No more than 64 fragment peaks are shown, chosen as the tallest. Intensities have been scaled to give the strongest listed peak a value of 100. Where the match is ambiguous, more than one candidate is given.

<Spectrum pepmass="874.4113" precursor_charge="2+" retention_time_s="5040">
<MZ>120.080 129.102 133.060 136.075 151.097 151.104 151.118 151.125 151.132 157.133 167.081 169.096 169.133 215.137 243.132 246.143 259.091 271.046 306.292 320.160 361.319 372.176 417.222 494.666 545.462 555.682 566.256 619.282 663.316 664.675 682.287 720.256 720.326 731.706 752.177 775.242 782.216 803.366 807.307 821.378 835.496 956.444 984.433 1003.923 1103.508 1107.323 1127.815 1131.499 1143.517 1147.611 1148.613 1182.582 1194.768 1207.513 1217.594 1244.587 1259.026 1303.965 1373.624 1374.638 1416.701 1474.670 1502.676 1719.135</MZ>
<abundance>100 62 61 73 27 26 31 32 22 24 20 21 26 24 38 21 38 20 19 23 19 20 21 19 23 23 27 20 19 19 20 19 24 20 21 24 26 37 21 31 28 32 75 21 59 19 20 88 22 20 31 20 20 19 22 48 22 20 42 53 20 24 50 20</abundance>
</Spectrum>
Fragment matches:
- 133.06: y(1)
- 246.14: y(2)
- 619.28: b(5)
- 720.33: b(6)
- 821.38: b(7)
- 984.43: b(8)
- 1131.50: b(9)
- 566.26: b(9) 2+
- 1244.59: b(10)
- 1373.62: b(11)
- 1502.68: b(12)
- 803.37: b(7)-H2O
- 956.44: a(8)
- 1103.51: a(9)
- 1474.67: a(12)
- 320.16: int FAT
- 372.18: int LEE
- 120.08: imm F
- 136.08: imm Y
- 1374.64: b(11) isotope
Best hit: REDFATTYFLEELN (0.99)
Molecular formula: C79H114N18O27
Bonds covered: 9 of 13
Protein match: Podocan (PODN, Q7Z5L7)
Organism: Homo sapiens
Neutral mass: 1746.808 Da

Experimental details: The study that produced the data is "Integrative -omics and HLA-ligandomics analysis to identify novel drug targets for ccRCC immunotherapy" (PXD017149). Source species: Homo sapiens. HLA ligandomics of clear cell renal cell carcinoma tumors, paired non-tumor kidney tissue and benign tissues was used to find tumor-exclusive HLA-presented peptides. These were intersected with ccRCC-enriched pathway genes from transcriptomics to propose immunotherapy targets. Conditions of this sample: material: tumor tissue; clinical group: clear cell renal cell carcinoma; extract: HLA class II peptides (Tü39 and L243 immunoprecipitation). No enzymatic digestion preceded the measurement of these peptides. The instrument was LTQ Orbitrap, and the fragmentation method was HCD.